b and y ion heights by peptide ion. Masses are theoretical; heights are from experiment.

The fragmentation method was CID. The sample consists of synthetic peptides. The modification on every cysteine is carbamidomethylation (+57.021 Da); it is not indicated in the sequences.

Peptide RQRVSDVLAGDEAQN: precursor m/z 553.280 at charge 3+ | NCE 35
221.138 1 b3^2+
261.119 11 y2
285.167 1 b2
314.188 1 b5^2+
332.156 4 y3
371.701 3 b6^2+
421.236 12 b7^2+
441.268 1 b3
461.199 5 y4
477.778 30 b8^2+
513.296 1 b9^2+
540.336 1 b4
541.807 5 b10^2+
576.226 1 y5
599.320 22 b11^2+
627.369 1 b5
633.247 9 y6
663.842 81 b12^2+
687.336 4 y13^2+
699.360 100 b13^2+
704.285 8 y7
742.395 1 b6
751.366 1 y14^2+
817.369 4 y8
916.437 1 y9
954.548 1 b8

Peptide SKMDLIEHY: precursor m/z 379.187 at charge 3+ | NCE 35
182.081 4 y1
216.134 4 b2
224.595 2 y3^2+
231.604 2 b4^2+
281.137 40 y4^2+
288.147 22 b5^2+
319.140 3 y2
337.679 4 y5^2+
344.689 48 b6^2+
347.175 1 b3
395.193 1 y6^2+
409.210 2 b7^2+
448.183 100 y3
460.713 8 y7^2+
462.202 16 b4
477.739 7 b8^2+
524.760 1 y8^2+
561.267 38 y4
575.286 65 b5
674.351 1 y5
688.370 1 b6

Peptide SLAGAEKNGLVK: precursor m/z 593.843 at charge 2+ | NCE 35
201.123 11 b2
246.181 8 y2
272.160 5 b3
329.182 4 b4
359.265 1 y3
394.237 1 y7^2+
400.219 5 b5
416.287 6 y4
429.756 2 y8^2+
458.267 41 y9^2+
471.256 3 b10^2+
493.785 100 y10^2+
529.262 8 b6
530.330 14 y5
550.327 10 y11^2+
657.357 4 b7
658.425 21 y6
771.400 3 b8
787.467 25 y7
828.421 2 b9
858.504 14 y8
915.526 29 y9
941.505 17 b10
986.563 30 y10
1040.573 17 b11

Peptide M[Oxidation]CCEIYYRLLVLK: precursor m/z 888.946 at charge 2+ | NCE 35
260.197 18 y2
308.073 8 b2
359.265 22 y3
371.271 1 y6^2+
468.104 5 b3
472.349 11 y4
534.334 4 y8^2+
585.433 12 y5
590.876 2 y9^2+
596.733 29 b8^2+
597.147 43 b4
653.275 92 b9^2+
655.398 8 y10^2+
709.817 100 b10^2+
710.231 100 b5
735.413 11 y11^2+
741.535 30 y6
759.351 73 b11^2+
815.893 22 b12^2+
873.294 11 b6
904.598 26 y7
1036.357 7 b7
1067.661 52 y8
1180.745 26 y9
1192.458 10 b8
1305.542 14 b9
1309.788 14 y10
1418.627 34 b10
1469.818 11 y11
1517.695 79 b11
1629.849 1 y12
1630.779 15 b12

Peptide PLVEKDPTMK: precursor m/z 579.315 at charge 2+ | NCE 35
211.144 11 b2
278.153 3 y2
284.179 11 b5^2+
296.144 3 y5^2+
310.213 7 b3
360.191 4 y6^2+
379.201 4 y3
390.219 6 b7^2+
424.713 3 y7^2+
439.255 10 b4
440.742 8 b8^2+
474.247 25 y8^2+
476.254 100 y4
506.263 14 b9^2+
530.789 31 y9^2+
567.350 28 b5
591.281 9 y5
682.377 68 b6
719.376 18 y6
779.430 4 b7
848.418 14 y7
880.477 4 b8
947.487 23 y8
1011.518 23 b9
1060.571 7 y9

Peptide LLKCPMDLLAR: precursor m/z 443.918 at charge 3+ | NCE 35
175.119 1 y1
178.139 1 b3^2+
180.124 1 y3^2+
227.175 14 b2
236.666 2 y4^2+
246.156 8 y2
258.154 1 b4^2+
294.179 2 y5^2+
306.681 4 b5^2+
355.270 1 b3
359.240 22 y3
372.201 13 b6^2+
408.226 5 y7^2+
429.714 19 b7^2+
472.324 19 y4
486.256 8 b8^2+
488.241 7 y8^2+
515.301 3 b4
542.798 3 b9^2+
552.289 100 y9^2+
578.317 1 b10^2+
587.351 30 y5
608.831 31 y10^2+
612.354 1 b5
718.392 1 y6
743.394 2 b6
815.444 2 y7
858.421 3 b7
971.505 1 b8
975.475 2 y8